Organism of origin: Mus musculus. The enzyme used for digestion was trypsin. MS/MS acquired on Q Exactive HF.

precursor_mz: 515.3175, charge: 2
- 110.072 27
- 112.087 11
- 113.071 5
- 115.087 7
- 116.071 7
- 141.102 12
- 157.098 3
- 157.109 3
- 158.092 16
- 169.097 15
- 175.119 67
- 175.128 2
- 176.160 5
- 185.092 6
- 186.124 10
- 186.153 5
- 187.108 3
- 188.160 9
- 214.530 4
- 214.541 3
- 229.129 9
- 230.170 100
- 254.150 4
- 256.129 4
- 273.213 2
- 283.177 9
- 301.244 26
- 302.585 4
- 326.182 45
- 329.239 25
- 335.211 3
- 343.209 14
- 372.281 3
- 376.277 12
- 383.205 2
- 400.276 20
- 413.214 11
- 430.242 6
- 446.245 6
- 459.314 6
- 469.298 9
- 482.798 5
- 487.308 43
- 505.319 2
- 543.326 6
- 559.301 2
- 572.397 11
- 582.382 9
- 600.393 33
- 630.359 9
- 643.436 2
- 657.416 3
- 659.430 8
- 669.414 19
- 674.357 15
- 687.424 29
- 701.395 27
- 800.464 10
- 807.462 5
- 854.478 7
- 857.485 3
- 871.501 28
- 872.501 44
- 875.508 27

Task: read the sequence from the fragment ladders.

Neutral mass 1028.620 Da (precursor m/z 515.3175, 2+).

Starting from water plus a proton (19.018), the y series reads from the C-terminus:
y1 175.119: +156.101 = R
y3 343.209: +168.090 = a gap that fits A + P (order open)
y4 430.242: +87.033 = S
y5 543.326: +113.084 = L/I
y6 630.359: +87.033 = S
y7 701.395: +71.036 = A
The last y ion falls 328.23 short of MH+, which corresponds to V with the terminal +229.16

b series, read from the N-terminus, starting from a proton (1.007):
b1 329.239: +328.232 = V with the terminal +229.16
b2 400.276: +71.037 = A
b3 487.308: +87.032 = S
b4 600.393: +113.085 = L/I
b5 687.424: +87.031 = S
Delta (MH+ - H2O - last b): 324.19 = an unassigned stretch

That gives [TMT6plex]-VASLS<gap 168.090>R; these steps do not settle the rest. L is written for L/I.

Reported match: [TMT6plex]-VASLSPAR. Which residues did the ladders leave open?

168.090 Da is PA, whose residues add up to 168.090.
Calculated mass 1028.618 Da; observed 1028.620 Da.

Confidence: almost certain
Ions assigned:
* 112.09 = Imm-R-NH3
* 141.10 = internal PA-CO
* 157.10 = internal SP-CO
* 157.11 = y1-H2O
* 158.09 = y1-NH3
* 169.10 = internal PA
* 175.12 = y1
* 185.09 = internal SP
* 229.13 = y2-NH3
* 230.17 = whole tag
* 256.13 = internal SPA
* 301.24 = a1
* 326.18 = y3-NH3
* 329.24 = b1
* 343.21 = y3
* 372.28 = a2
* 400.28 = b2
* 413.21 = y4-NH3
* 430.24 = y4
* 459.31 = a3
* 469.30 = b3-H2O
* 487.31 = b3
* 543.33 = y5
* 572.40 = a4
* 582.38 = b4-H2O
* 600.39 = b4
* 630.36 = y6
* 659.43 = a5
* 669.41 = b5-H2O
* 687.42 = b5
* 701.40 = y7